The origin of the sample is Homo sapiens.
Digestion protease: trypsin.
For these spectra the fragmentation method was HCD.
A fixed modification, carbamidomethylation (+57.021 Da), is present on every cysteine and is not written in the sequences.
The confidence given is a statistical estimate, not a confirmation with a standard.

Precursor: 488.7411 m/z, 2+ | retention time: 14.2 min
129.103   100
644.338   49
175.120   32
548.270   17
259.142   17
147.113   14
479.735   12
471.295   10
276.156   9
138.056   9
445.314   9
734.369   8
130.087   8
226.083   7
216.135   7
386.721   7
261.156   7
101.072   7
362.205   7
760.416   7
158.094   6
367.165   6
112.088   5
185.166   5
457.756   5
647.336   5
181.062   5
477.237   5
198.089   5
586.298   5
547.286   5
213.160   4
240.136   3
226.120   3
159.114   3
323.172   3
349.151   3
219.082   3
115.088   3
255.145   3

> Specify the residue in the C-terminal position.
Lysine, K.

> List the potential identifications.
* QNSVADTNK	near certain, 99%

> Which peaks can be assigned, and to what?
101.072 a1, 129.103 y1-H2O, 130.087 y1-NH3, 147.113 y1, 226.083 b2-NH3, 261.156 y2, 362.205 y3, 477.237 y4, 479.735 parent-H2O^2+, 548.270 y5, 647.336 y6, 734.369 y7

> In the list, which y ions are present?
y1, y2, y3, y4, y5, y6 and y7.

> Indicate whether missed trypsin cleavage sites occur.
None present.

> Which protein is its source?
Phosphatidylinositol-3-phosphate phosphatase MTMR1 (MTMR1, Q13613), residues 344 to 352.